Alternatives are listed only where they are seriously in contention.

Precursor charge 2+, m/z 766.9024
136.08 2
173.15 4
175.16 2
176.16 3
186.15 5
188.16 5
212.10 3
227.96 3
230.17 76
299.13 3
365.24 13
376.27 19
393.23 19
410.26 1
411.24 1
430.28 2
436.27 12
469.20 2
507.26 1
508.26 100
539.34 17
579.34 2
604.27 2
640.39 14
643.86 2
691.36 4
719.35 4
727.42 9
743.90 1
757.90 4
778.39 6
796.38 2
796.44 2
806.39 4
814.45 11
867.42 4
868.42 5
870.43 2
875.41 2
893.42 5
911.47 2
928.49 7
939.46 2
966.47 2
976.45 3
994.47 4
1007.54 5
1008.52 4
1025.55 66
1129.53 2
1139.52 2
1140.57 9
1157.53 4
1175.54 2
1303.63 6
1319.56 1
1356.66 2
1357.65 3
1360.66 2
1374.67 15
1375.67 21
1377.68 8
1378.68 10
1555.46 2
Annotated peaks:
m/z 376.27: y1
m/z 539.34: y2
m/z 640.39: y3
m/z 727.42: y4
m/z 814.45: y5
m/z 928.49: y6
m/z 1025.55: y7
m/z 1140.57: y8
m/z 393.23: b1
m/z 508.26: b2
m/z 719.35: b4
m/z 806.39: b5
m/z 893.42: b6
m/z 994.47: b7
m/z 1157.53: b8
m/z 796.44: y5-H2O
m/z 911.47: y6-NH3
m/z 1007.54: y7-H2O
m/z 1008.52: y7-NH3
m/z 875.41: b6-H2O
m/z 976.45: b7-H2O
m/z 1139.52: b8-H2O
m/z 365.24: a1
m/z 691.36: a4
m/z 778.39: a5
m/z 966.47: a7
m/z 1129.53: a8
m/z 757.90: p-H2O^2
m/z 212.10: int. PN
m/z 299.13: int. PNS
m/z 136.08: imm. Y
m/z 230.17: cleaved tag
Matches:
- [TMT6plex]-YDPNSSTYK[TMT6plex] 99%
Modifications: a TMT 6/10/11-plex tag on the N-terminus and a TMT 6/10/11-plex tag on K9
Error: -1.4 ppm
Cleavages seen: 8 of 8
Observed mass: 1531.790 Da

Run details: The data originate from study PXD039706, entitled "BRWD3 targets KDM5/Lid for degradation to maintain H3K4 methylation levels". Sampled organism(s): Drosophila melanogaster. Recorded for this sample: material: embryos; time: 18-24 h after egg laying; extract: anti-HA immunoprecipitation; mixed conditions: BRWD3-HA IP and Oregon-R control IP, 3 replicates each. Peptides were generated by digestion with trypsin. MS2 spectra: HCD, acquired on Orbitrap Fusion.